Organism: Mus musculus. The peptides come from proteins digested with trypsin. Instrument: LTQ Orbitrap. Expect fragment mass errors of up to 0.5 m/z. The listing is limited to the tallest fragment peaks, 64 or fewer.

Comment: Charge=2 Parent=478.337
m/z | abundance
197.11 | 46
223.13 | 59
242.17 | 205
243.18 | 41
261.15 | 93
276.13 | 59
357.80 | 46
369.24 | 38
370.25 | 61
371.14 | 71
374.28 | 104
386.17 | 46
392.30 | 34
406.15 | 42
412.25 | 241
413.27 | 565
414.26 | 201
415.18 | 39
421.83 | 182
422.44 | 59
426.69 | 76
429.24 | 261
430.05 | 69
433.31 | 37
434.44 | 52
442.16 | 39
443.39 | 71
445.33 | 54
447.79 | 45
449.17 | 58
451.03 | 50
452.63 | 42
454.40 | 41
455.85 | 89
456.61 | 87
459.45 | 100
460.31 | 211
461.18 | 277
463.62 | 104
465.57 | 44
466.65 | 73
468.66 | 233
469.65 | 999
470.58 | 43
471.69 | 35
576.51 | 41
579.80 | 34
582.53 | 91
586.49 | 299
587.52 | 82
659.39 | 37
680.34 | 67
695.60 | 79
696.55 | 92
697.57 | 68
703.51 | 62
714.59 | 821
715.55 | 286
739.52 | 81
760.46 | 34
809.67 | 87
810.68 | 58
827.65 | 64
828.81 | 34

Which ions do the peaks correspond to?
469.65: p-18^2
714.59: y6
586.49: y5
715.55: y6 13C
242.17: b2
421.83: y7^2
374.28: y3
261.15: y2
696.55: y6-18
582.53: b5
809.67: b7
587.52: y5 13C
695.60: b6
810.68: b7 13C

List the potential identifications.
LKKLVLNK
Probability: 98%

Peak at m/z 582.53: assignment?
m/z 582.53 = b5; the first 5 residues (LKKLV), charge 1+.

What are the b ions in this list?
b2, b5, b6 and b7.